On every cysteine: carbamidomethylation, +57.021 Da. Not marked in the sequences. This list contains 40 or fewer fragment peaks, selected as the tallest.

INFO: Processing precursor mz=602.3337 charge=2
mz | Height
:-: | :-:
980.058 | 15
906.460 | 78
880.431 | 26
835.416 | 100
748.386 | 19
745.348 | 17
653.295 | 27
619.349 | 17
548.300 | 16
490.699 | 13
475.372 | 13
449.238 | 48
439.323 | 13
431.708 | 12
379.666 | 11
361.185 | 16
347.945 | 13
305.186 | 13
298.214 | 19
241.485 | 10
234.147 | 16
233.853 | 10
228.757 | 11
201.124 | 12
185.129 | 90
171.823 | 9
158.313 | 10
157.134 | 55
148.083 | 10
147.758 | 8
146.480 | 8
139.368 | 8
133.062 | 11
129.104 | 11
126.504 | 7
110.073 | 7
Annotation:
129.104: y1-H2O
157.134: a2
185.129: b2
234.147: y2
298.214: b3
305.186: y3
449.238: y5
548.300: y6
619.349: y7
748.386: y8
835.416: y9
906.460: y10
Match: ALLASEAVGSASK [firm, 99%]
PTMs: none | Formula: C51H90N14O19 | Calculated mass: 1202.6507 Da | Explained intensity: 62% | From protein: Kinesin-like protein KIF25 (KIF25, Q9UIL4) | Position in protein: 160-172 | Taxon: Homo sapiens | Order taken from the database: A1-L2, G9-S10, S12-K13

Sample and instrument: Sample species: Homo sapiens. Fragmentation: HCD.